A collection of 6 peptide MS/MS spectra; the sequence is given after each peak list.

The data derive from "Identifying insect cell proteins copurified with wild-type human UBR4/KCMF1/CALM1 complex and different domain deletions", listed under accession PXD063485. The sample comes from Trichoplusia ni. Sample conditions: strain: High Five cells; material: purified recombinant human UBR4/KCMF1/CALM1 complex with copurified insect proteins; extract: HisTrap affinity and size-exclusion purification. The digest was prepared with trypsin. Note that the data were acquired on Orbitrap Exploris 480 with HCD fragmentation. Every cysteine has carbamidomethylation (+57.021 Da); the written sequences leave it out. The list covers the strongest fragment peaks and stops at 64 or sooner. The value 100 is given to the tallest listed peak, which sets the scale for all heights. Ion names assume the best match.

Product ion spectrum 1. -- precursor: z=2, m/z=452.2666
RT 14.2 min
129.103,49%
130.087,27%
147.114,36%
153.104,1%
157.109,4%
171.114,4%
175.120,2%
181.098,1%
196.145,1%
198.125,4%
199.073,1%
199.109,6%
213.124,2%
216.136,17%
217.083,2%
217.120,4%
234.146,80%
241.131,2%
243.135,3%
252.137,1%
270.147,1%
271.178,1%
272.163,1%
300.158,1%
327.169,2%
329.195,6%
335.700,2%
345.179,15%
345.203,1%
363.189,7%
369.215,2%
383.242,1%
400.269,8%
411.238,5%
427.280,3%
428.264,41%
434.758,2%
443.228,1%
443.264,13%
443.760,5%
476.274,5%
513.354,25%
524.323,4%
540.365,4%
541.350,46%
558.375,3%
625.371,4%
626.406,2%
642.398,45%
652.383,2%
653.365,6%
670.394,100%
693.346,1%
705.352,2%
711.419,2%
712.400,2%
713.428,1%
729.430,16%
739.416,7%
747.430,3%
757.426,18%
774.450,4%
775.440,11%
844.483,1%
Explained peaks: [(147.114, "y1 +K"), (234.146, "y2 +S"), (363.189, "y3 +E"), (476.274, "y4 +I"), (747.430, "y7 +TAV"), (329.195, "b3 +RTA"), (428.264, "b4 +V"), (541.350, "b5 +I"), (271.178, "b5++"), (670.394, "b6 +E"), (335.700, "b6++"), (757.426, "b7 +S"), (129.103, "y1-H2O"), (130.087, "y1-NH3"), (216.136, "y2-H2O"), (217.120, "y2-NH3"), (345.179, "y3-H2O"), (241.131, "b2-NH3"), (411.238, "b4-NH3"), (524.323, "b5-NH3"), (652.383, "b6-H2O"), (653.365, "b6-NH3"), (739.416, "b7-H2O"), (400.269, "a4"), (513.354, "a5"), (642.398, "a6"), (729.430, "a7"), (443.264, "p-H2O++"), (443.760, "p-NH3++"), (171.114, "AV internal"), (199.073, "ES-H2O internal"), (217.083, "ES internal"), (243.135, "IE internal"), (272.163, "TAV internal")]
Leading candidate: RTAVIESK, 99%

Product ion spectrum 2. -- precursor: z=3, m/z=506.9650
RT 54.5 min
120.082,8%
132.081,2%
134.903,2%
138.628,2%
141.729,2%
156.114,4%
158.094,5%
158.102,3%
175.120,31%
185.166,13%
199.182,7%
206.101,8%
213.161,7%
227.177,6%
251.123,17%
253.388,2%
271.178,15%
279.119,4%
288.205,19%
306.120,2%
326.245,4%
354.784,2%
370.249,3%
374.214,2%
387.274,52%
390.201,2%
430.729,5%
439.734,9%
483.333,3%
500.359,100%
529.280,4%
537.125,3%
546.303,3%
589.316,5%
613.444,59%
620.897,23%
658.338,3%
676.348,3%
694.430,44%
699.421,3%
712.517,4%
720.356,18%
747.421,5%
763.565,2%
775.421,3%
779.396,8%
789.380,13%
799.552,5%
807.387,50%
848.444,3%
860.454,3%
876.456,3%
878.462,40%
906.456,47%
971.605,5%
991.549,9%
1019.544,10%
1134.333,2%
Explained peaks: [(175.120, "y1 +R"), (288.205, "y2 +L"), (387.274, "y3 +V"), (500.359, "y4 +L"), (613.444, "y5 +I"), (712.517, "y6 +V"), (799.552, "y7 +S"), (971.605, "y9 +GD"), (620.897, "y11++ +LR"), (694.430, "y12++ +F"), (279.119, "b2 +MF"), (720.356, "b6"), (807.387, "b7 +S"), (906.456, "b8 +V"), (1019.544, "b9 +I"), (158.094, "y1-NH3"), (271.178, "y2-NH3"), (370.249, "y3-NH3"), (483.333, "y4-NH3"), (789.380, "b7-H2O"), (251.123, "a2"), (779.396, "a7"), (878.462, "a8"), (991.549, "a9"), (185.166, "VI-CO internal"), (199.182, "IL-CO internal"), (213.161, "VI internal"), (227.177, "IL internal"), (326.245, "VIL internal"), (120.082, "imm(F)")]
Leading candidate: MFLRGDSVILVLR, 99%

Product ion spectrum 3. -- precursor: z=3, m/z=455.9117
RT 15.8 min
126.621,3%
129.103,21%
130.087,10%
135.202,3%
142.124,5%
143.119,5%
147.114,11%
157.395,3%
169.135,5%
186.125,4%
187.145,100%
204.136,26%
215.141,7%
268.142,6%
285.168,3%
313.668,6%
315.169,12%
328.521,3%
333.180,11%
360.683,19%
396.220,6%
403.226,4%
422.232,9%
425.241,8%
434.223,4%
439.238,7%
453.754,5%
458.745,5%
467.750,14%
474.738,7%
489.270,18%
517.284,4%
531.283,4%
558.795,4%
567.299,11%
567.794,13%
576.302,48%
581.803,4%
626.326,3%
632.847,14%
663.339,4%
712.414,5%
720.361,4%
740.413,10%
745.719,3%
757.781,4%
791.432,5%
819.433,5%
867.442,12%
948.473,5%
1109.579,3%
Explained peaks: [(147.114, "y1 +K"), (204.136, "y2 +G"), (333.180, "y3 +E"), (489.270, "y5 +GV"), (626.326, "y6 +H"), (313.668, "y6++"), (867.442, "y9 +PSG"), (434.223, "y9++"), (576.302, "y11++ +QR"), (632.847, "y12++ +I"), (422.232, "y12+++"), (215.141, "b2 +TI"), (740.413, "b7"), (439.238, "b8++ +H"), (467.750, "b9++ +G"), (517.284, "b10++ +V"), (581.803, "b11++ +E"), (129.103, "y1-H2O"), (130.087, "y1-NH3"), (186.125, "y2-H2O"), (315.169, "y3-H2O"), (567.299, "y11-H2O++"), (567.794, "y11-NH3++"), (458.745, "b9-H2O++"), (187.145, "a2"), (712.414, "a7"), (285.168, "QR internal")]
Leading candidate: TIQRPSGHGVEGK, 99%

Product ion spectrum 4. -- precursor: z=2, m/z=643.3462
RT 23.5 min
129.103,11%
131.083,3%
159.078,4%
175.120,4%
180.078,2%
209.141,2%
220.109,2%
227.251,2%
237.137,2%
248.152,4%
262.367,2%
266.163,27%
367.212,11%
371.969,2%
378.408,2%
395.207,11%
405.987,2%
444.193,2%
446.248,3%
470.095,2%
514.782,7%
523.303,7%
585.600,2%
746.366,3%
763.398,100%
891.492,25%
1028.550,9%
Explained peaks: [(175.120, "y1 +R"), (763.398, "y6"), (891.492, "y7 +K"), (446.248, "y7++"), (1028.550, "y8 +H"), (514.782, "y8++"), (159.078, "b2 +SA"), (395.207, "b4 +VH"), (523.303, "b5 +K"), (746.366, "y6-NH3"), (131.083, "a2"), (367.212, "a4"), (209.141, "VH-CO internal"), (237.137, "VH internal"), (266.163, "HK internal")]
Leading candidate: SAVHKPIFCAR, 99%

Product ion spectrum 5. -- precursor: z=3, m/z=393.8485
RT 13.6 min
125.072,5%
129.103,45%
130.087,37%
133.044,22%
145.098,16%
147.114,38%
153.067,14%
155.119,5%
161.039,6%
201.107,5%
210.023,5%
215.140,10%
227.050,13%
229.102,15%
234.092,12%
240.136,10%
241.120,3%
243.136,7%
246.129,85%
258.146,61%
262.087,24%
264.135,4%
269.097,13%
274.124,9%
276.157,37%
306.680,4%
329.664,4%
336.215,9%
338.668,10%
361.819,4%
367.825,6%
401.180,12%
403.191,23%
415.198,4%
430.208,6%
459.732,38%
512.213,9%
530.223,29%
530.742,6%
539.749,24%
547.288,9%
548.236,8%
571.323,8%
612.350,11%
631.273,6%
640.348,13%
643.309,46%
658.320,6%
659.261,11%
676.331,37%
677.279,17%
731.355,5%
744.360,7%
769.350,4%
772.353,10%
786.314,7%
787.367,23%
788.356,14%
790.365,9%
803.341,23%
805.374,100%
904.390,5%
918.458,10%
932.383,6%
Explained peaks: [(147.114, "y1 +K"), (276.157, "y2 +E"), (547.288, "y4 +RD"), (676.331, "y5 +E"), (338.668, "y5++"), (805.374, "y6 +E"), (403.191, "y6++"), (918.458, "y7 +I"), (459.732, "y7++"), (539.749, "y8++ +C"), (262.087, "b2 +TC"), (904.390, "b7"), (129.103, "y1-H2O"), (130.087, "y1-NH3"), (258.146, "y2-H2O"), (658.320, "y5-H2O"), (329.664, "y5-H2O++"), (787.367, "y6-H2O"), (530.742, "y8-H2O++"), (234.092, "a2"), (215.140, "IE-CO internal"), (243.136, "IE internal"), (246.129, "CI-CO internal"), (274.124, "CI internal"), (401.180, "ERD internal"), (415.198, "EER internal"), (530.223, "EERD internal"), (133.044, "imm(C(cam))")]
Leading candidate: TCIEERDEK, 99%

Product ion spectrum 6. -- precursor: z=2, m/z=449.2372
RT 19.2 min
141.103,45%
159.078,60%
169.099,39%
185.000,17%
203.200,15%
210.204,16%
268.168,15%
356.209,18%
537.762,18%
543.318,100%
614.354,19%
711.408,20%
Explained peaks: [(543.318, "y5"), (614.354, "y6 +A"), (711.408, "y7 +P"), (356.209, "y7++"), (159.078, "a2"), (141.103, "AP-CO internal"), (169.099, "AP internal"), (268.168, "PAV internal")]
Leading candidate: DAPAPAVEK, 90%